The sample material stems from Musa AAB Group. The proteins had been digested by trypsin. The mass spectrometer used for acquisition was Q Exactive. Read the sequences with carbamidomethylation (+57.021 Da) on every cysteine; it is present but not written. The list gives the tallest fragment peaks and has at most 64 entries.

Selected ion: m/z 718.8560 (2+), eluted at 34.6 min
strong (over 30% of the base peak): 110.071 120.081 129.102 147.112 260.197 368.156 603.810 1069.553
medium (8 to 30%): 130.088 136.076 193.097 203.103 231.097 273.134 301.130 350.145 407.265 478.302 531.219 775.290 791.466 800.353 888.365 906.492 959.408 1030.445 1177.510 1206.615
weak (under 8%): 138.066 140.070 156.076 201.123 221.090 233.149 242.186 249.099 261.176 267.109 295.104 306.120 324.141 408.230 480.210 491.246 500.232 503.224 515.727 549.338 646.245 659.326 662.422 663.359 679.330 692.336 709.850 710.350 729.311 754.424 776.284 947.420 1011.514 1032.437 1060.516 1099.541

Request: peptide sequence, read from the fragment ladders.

Precursor (2+) at m/z 718.8560: neutral mass 1435.697 Da.

We read the y series from the C-terminus, starting from water plus a proton (19.018):
y1 147.112: +128.094 = K
y2 260.197: +113.085 = L/I
y3 407.265: +147.068 = F
y4 478.302: +71.037 = A
y5 549.338: +71.036 = A
y6 662.422: +113.084 = L/I
y7 791.466: +129.044 = E
y8 906.492: +115.026 = D
y9 1069.553: +163.061 = Y
y10 1206.615: +137.062 = H
From the last y ion to the whole peptide (MH+): 230.09 = a mass that would fit E + T, or M + V

The b ions, taken from the N-terminus, build up from a proton (1.007):
b2 231.097: +230.090 = a mass that would fit E + T, or M + V
b3 368.156: +137.059 = H
b4 531.219: +163.063 = Y
b5 646.245: +115.026 = D
b6 775.290: +129.045 = E
b7 888.365: +113.075 = L/I
b8 959.408: +71.043 = A
b9 1030.445: +71.037 = A
b10 1177.510: +147.065 = F
Last b ion to MH+ minus water: 241.18 = a mass that would fit K + L/I

Result: <230.090>HYDELAAFLK, incomplete where a mass is shown. Read L as L or I.

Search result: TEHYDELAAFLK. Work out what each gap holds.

- TE: calculated 230.090, observed 230.090
Total: 1435.698 Da calculated, 1435.697 Da from the precursor.

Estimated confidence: 99%
Peak identities: {"imm(H)": 110.071, "imm(F)": 120.081, "y(1)-H2O": 129.102, "y(1)-NH3": 130.088, "imm(Y)": 136.076, "y(1)": 147.112, "a(2)": 203.103, "b(2)": 231.097, "y(2)-H2O": 242.186, "internal EH-H2O": 249.099, "y(2)": 260.197, "internal EH": 267.109, "internal HY-CO": 273.134, "internal HY": 301.130, "b(3)-H2O": 350.145, "b(3)": 368.156, "y(3)": 407.265, "y(4)": 478.302, "b(8)++": 480.210, "a(4)": 503.224, "b(9)++": 515.727, "b(4)": 531.219, "y(5)": 549.338, "y(10)++": 603.810, "b(5)": 646.245, "y(11)-H2O++": 659.326, "y(6)": 662.422, "precursor-H2O++": 709.850, "precursor-H2O++ isotope": 710.350, "b(6)": 775.290, "y(7)": 791.466, "b(7)": 888.365, "y(8)": 906.492, "b(8)": 959.408, "b(9)": 1030.445, "y(9)": 1069.553, "b(10)": 1177.510, "y(10)": 1206.615}